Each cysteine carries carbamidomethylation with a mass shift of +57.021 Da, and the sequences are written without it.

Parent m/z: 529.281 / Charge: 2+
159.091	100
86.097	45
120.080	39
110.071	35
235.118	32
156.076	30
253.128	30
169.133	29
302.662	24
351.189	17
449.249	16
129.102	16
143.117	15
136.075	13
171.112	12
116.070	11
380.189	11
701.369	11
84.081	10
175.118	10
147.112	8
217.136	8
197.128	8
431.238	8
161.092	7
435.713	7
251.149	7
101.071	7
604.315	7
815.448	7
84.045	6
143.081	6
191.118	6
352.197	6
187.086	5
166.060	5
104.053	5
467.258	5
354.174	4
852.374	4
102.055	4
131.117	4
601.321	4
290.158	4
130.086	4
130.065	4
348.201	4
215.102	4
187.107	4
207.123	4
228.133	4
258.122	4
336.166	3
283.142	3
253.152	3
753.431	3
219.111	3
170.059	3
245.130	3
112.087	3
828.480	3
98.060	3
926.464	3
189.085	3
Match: VAWPHLTPH 0.99
Modified residues: none
Theoretical neutral mass: 1056.5505 Da
Intensity explained: 57%
Backbone bonds with an ion: 7 of 8
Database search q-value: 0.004
Neutral mass: 1056.547 Da
Residues the ladder does not order: V1-A2
Fragment annotation: {"156.08": "y1", "253.13": "y2", "354.17": "y3", "467.26": "y4", "604.32": "y5", "302.66": "y5^2+", "701.37": "y6", "351.19": "y6^2+", "171.11": "b2", "235.12": "y2-H2O", "336.17": "y3-H2O", "449.25": "y4-H2O", "143.12": "a2", "251.15": "internal HL", "258.12": "internal AW", "348.20": "internal PHL", "352.20": "internal HLT", "86.10": "immonium L/I", "110.07": "immonium H", "159.09": "immonium W"}

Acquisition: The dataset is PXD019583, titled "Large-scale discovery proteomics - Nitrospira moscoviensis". Organism: Nitrospira moscoviensis. Experimental condition: run type: fraction series; strain: M-1; genome: NZ_CP011801.1; material: cells; medium: NOB mineral salts medium with nitrite; setting: membrane bioreactor, steady state; extract: soluble protein fraction, high pH reversed-phase fractionated; fraction: high pH fraction 8. Proteolytic enzyme: trypsin. Spectrometer: Q Exactive.